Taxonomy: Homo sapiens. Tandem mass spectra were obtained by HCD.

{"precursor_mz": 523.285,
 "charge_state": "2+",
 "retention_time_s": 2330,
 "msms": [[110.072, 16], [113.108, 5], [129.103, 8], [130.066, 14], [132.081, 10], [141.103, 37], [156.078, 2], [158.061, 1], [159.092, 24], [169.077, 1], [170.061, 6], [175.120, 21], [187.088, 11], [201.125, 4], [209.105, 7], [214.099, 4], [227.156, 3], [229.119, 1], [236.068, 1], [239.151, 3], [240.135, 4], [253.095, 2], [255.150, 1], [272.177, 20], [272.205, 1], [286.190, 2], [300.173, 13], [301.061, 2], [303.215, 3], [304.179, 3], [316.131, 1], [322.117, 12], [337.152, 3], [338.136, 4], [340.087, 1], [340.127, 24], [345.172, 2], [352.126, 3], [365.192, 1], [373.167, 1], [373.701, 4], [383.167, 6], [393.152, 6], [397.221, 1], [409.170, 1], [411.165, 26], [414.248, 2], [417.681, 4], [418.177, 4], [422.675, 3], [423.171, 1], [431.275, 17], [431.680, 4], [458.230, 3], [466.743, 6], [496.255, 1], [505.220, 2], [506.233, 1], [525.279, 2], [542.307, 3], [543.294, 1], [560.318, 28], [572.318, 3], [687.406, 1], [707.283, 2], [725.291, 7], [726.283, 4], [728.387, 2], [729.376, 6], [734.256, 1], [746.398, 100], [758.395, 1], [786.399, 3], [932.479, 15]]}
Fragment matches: 746.398 -> y(5) | 560.318 -> y(4) | 159.092 -> imm. W | 175.120 -> y(1) | 272.177 -> a(2) | 431.275 -> y(3) | 932.479 -> y(6) | 300.173 -> b(2) | 729.376 -> y(5)-NH3 | 466.743 -> y(6)^2 | 373.701 -> y(5)^2 | 542.307 -> y(4)-H2O | 458.230 -> y(6)-NH3^2 | 303.215 -> y(2) | 414.248 -> y(3)-NH3 | 345.172 -> int(WW-CO) | 728.387 -> y(5)-H2O | 286.190 -> y(2)-NH3 | 316.131 -> int(WE) | 373.167 -> int(WW) | 365.192 -> y(5)-NH3^2 | 543.294 -> y(4)-NH3
Rank 1: IWWEQKR (99%)
Formula: C50H72N14O11 | Monoisotopic mass: 1044.5505 Da | Share of listed intensity explained: 49% | Bond coverage: 6 of 6 | Protein: Fermitin family homolog 3 (FERMT3, Q86UX7) | Protein positions: 64-70 | Protein's organism: Homo sapiens | Residues the ladder does not order: none